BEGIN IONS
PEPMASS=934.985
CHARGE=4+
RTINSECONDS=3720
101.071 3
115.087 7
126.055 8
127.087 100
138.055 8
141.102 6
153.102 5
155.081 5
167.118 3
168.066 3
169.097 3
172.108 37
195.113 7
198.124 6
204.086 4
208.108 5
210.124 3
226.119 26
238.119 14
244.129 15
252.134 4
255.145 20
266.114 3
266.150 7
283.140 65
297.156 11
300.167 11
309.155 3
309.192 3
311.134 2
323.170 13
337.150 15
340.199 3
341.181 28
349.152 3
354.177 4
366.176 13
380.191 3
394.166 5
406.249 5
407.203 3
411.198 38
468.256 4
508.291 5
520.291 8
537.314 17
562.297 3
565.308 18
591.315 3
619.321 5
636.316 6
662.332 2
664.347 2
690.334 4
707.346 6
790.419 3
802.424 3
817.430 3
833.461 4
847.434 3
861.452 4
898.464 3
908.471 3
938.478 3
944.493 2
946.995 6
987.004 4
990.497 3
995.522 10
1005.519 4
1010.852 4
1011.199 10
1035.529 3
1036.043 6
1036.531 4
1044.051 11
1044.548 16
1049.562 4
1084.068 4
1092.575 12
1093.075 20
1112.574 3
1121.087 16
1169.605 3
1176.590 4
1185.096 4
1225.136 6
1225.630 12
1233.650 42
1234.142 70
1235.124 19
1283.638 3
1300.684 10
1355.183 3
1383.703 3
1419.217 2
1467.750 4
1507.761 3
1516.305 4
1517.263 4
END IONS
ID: GNPQQPQAPPAGKPQGPPPPPQGGRPPRPAQGQQPPQ, very likely
Modifications: none
Monoisotopic mass: 3735.9095 Da
Intensity explained: 36%
Bond coverage: 13 of 36
Source protein: Basic salivary proline-rich protein 4 (PRB4, P10163)
Protein positions: 274-310
Organism: Homo sapiens
Measured neutral mass: 3735.911 Da
Order taken from the database: G1-K13, P21-Q22, G24-R25, P26-Q34, P36-Q37
Labelled peaks:
ion	m/z
y24++ 13C	1234.142
y24++	1233.650
y3	341.181
y2-H2O	226.119
y21++ 13C	1093.075
y22++	1121.087
y20++ 13C	1044.548
y2	244.129
y3-H2O	323.170
y24-NH3++ 13C	1225.630
y21++	1092.575
y20++	1044.051
y19++	995.522
y12	1300.684
y24-NH3++	1225.136
b13++	636.316
y18++	946.995
b22++	1084.068
y19-NH3++	987.004
y23-NH3++	1176.590
y23++	1185.096
immonium Q	101.071
y18-NH3++	938.478
y12-NH3	1283.638
y20-NH3++	1035.529
b23++	1112.574
y17++	898.464
y23+++	790.419

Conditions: Sample origin: Homo sapiens. The sample: material: induced sputum supernatant. Fragmented by HCD.